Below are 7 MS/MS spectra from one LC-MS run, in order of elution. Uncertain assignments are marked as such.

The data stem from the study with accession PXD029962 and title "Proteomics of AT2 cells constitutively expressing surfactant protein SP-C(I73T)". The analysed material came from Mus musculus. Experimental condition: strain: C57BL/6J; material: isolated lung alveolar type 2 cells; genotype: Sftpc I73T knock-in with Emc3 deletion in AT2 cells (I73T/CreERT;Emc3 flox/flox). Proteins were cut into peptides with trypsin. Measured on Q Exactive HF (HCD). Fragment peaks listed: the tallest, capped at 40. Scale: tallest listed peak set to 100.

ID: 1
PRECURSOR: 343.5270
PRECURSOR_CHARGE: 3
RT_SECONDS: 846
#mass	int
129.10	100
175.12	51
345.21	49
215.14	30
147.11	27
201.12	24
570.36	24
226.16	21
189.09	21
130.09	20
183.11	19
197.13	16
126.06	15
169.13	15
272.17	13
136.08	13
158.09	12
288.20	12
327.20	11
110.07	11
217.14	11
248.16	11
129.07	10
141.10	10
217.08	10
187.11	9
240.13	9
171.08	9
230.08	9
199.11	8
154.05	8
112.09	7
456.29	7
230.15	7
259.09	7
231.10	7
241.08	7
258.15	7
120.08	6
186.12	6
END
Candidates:
- SEEIPKPTK (very strong, 99%)
Theoretical neutral mass: 1027.5550 Da | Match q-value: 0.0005 | Order not shown by the fragments: S1-E2, E3-I4, P5-K6
Assignments: 129.10 is y(1)-18; 130.09 is y(1)-17; 147.11 is y(1); 189.09 is a(2); 217.08 is b(2); 230.15 is y(2)-18; 248.16 is y(2); 327.20 is y(3)-18; 345.21 is y(3); 570.36 is y(5)

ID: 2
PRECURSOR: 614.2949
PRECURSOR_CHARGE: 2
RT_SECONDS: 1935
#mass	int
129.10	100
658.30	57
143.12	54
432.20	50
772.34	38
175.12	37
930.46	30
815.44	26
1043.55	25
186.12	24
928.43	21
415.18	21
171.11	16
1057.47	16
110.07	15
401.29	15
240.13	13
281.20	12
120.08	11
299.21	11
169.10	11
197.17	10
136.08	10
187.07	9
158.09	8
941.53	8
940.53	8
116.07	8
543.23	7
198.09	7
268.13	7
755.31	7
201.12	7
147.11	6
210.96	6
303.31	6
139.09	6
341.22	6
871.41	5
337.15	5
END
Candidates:
- GIEGVNPEPC(cam)R (very strong, 99%)
Theoretical neutral mass: 1226.5714 Da | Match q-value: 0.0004 | Protein: Microtubule-actin cross-linking factor 1, isoforms 1/2/3/4 (Macf1, Q9QXZ0) | Location: 3307-3317 | Protein's organism: Mus musculus | Order not shown by the fragments: G1-I2, P7-E8, P9-C10
Assignments: 143.12 is a(2); 158.09 is y(1)-17; 171.11 is b(2); 175.12 is y(1); 187.07 is internal EG; 415.18 is y(3)-17; 432.20 is y(3); 543.23 is y(4)-18; 658.30 is y(5); 755.31 is y(6)-17; 772.34 is y(6); 871.41 is y(7); 928.43 is y(8); 1057.47 is y(9)
Likely co-fragmented peptide: GKLDGNQDLIR, 2+, precursor 614.84. Ions: 186.12 is b(2); 299.21 is b(3); 401.29 is y(3); 815.44 is y(7); 930.46 is y(8); 1043.55 is y(9)

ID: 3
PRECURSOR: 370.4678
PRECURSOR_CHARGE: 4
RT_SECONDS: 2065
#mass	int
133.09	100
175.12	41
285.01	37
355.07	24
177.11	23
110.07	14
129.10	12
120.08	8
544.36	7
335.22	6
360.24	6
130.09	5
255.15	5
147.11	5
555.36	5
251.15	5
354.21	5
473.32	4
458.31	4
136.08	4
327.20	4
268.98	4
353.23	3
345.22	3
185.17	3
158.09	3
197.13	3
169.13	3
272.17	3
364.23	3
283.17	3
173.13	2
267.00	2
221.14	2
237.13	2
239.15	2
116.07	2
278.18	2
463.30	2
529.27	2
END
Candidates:
- VLVHTDAAQALGKR (strong, 90%)
Theoretical neutral mass: 1477.8365 Da | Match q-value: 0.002 | Protein: Selenocysteine lyase (Scly, Q9JLI6) | Location: 216-229 | Protein's organism: Mus musculus | Order not shown by the fragments: V1-D6, A7-Q9, G12-K13
Assignments: 110.07 is imm H; 158.09 is y(1)-17; 175.12 is y(1); 185.17 is a(2); 272.17 is y(8)^3; 360.24 is y(3); 473.32 is y(4); 544.36 is y(5)

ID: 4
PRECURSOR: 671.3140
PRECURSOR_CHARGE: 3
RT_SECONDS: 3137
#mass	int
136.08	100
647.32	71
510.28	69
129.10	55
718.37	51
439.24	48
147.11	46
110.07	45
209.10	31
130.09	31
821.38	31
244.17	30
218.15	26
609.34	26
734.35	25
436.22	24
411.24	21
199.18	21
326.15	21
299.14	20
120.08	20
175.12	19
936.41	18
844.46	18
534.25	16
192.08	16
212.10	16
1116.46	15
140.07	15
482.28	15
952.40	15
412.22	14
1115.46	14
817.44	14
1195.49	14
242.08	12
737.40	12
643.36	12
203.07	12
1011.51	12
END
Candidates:
- AHPPMIAVGSDDSSPNSMAK (very strong, 99%)
Theoretical neutral mass: 2010.9139 Da | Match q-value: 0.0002 | Protein: Nucleoporin SEH1 (Seh1l, Q8R2U0) | Location: 177-196 | Protein's organism: Mus musculus | Order not shown by the fragments: A1-H2, P3-M5, I6-A7, G9-D11, P15-N16, S17-M18
Assignments: 110.07 is imm H; 129.10 is y(1)-18; 130.09 is y(1)-17; 147.11 is y(1); 203.07 is internal SD; 209.10 is b(2); 212.10 is internal PN; 218.15 is y(2); 299.14 is internal SPN; 326.15 is internal PPM; 436.22 is y(4); 439.24 is internal PPMI; 510.28 is internal PPMIA; 534.25 is b(5); 609.34 is internal PPMIAV; 647.32 is y(6); 718.37 is b(7); 734.35 is y(7); 817.44 is b(8); 821.38 is y(8); 936.41 is y(9); 1195.49 is y(12)

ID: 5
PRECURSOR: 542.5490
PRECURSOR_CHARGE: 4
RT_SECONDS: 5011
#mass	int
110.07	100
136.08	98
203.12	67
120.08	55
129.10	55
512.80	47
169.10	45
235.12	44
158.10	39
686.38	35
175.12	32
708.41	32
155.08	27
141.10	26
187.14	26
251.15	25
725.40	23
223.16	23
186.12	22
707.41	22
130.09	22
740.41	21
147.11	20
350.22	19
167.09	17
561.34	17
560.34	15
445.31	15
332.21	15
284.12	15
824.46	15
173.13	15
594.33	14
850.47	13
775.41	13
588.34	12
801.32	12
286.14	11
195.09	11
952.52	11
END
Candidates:
- MVELGHPAIGPIQVHQEALK (strong, 90%)
Theoretical neutral mass: 2166.1619 Da | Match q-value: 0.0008 | Protein: Envoplakin (Evpl, Q9D952) | Location: 293-312 | Protein's organism: Mus musculus | Order not shown by the fragments: M1-I12, Q16-L19
Assignments: 110.07 is imm H; 129.10 is y(1)-18; 130.09 is y(1)-17; 147.11 is y(1); 203.12 is a(2); 588.34 is y(5); 725.40 is y(6); 824.46 is y(7); 952.52 is y(8)

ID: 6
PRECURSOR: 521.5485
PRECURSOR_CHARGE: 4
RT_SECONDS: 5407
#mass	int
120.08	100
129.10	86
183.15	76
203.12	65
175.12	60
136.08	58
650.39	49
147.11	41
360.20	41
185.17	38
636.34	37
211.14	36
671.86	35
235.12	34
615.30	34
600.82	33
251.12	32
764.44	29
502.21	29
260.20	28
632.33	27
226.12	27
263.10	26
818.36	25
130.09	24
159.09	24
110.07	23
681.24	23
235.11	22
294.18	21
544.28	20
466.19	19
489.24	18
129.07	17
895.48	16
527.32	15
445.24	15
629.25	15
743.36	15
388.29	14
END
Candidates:
- KIVEGVSQPIWLVSDTRR (weak, 60%)
- GIELTLQIQSHMATKATLK (very weak, 10%)
- something else (very weak, 30%)
Another sequence also explains some of the peaks.
Assignments, assuming the first: 159.09 is imm W; 175.12 is y(1); 527.32 is b(5)

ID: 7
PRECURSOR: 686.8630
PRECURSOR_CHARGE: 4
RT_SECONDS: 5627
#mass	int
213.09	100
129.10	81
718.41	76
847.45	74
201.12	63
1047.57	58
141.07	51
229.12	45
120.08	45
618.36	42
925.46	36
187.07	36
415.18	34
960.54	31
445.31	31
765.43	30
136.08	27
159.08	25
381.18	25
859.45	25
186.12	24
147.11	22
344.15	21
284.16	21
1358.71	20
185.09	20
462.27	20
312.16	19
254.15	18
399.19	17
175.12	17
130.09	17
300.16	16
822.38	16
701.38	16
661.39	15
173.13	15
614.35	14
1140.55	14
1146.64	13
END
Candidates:
- ADLDISGTKVEVSAPDVSIEGSEGKLK (strong, 90%)
Theoretical neutral mass: 2743.4127 Da | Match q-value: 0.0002 | Protein: AHNAK nucleoprotein (Ahnak, E9Q616) | Location: 775-801 | Protein's organism: Mus musculus | Order not shown by the fragments: A1-D2, I5-A14, P15-D16, S22-E23, G24-L26
Assignments: 129.10 is y(1)-18; 130.09 is y(1)-17; 147.11 is y(1); 159.08 is a(2); 187.07 is b(2); 300.16 is b(3); 312.16 is internal PDV; 344.15 is internal DLD; 399.19 is internal PDVS; 415.18 is b(4); 445.31 is y(4); 661.39 is y(6); 701.38 is y(7)-17; 718.41 is y(7); 847.45 is y(8); 960.54 is y(9); 1047.57 is y(10); 1146.64 is y(11); 1358.71 is y(13)